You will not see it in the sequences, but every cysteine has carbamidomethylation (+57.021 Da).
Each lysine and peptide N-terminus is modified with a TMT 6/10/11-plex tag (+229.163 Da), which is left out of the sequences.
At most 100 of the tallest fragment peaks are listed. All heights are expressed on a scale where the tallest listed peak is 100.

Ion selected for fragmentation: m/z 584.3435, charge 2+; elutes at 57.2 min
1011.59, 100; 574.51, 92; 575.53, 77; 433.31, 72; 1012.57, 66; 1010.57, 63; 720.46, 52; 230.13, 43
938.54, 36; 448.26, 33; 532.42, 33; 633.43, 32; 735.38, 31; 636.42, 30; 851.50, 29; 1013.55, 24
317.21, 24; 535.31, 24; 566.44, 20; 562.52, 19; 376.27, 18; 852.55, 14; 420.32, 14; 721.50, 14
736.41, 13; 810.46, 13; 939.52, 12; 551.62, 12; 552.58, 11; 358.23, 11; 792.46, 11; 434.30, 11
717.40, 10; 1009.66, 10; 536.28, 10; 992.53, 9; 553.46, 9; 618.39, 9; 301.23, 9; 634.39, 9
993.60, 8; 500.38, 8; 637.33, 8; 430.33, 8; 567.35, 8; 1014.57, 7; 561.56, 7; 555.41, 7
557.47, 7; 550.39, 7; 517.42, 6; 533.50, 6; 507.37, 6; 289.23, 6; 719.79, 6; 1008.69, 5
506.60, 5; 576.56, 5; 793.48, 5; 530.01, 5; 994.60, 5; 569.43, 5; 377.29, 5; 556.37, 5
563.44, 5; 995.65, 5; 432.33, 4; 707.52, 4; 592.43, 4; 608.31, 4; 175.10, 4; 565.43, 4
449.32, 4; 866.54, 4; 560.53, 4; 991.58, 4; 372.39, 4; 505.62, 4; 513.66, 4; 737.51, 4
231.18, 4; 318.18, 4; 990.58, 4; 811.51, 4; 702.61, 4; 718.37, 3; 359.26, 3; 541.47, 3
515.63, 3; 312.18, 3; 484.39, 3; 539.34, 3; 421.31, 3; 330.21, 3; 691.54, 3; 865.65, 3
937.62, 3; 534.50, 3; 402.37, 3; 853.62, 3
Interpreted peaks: y1 +K 376.27; y2 +G 433.31; y6 851.50; b1 +S 317.21; b2 +I 430.33; b4 +GM(+15.99) 634.39; b5 +T 735.38; b6 +G 792.46; y1-H2O 358.23; b5-H2O 717.40; a1 289.23; a2 402.37; y1 isotope 377.29; y2 isotope 434.30; b5-H2O isotope 718.37; b5 isotope 736.41; b6 isotope 793.48; y6 isotope 852.55
Top hit: SIGM(+15.99)TGK [95%]
PTMs: oxidation on M4 | Theoretical neutral mass: 1166.6735 Da | Precursor error: -0.9 ppm | Explained intensity: 20% | Bond coverage: 5 of 6 | Protein match: Serine hydroxymethyltransferase (glyA, Q31RK5) | Taxon: Synechococcus elongatus | Precursor neutral mass: 1166.672 Da | Stretches of unproven order: G3-M4

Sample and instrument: The biological source of the sample is Synechococcus elongatus PCC 7942 = FACHB-805. The enzyme used for digestion was trypsin. Tandem mass spectra were obtained on Orbitrap Fusion Lumos by means of CID fragmentation. MS2 resolution: low (0.5 m/z tolerance).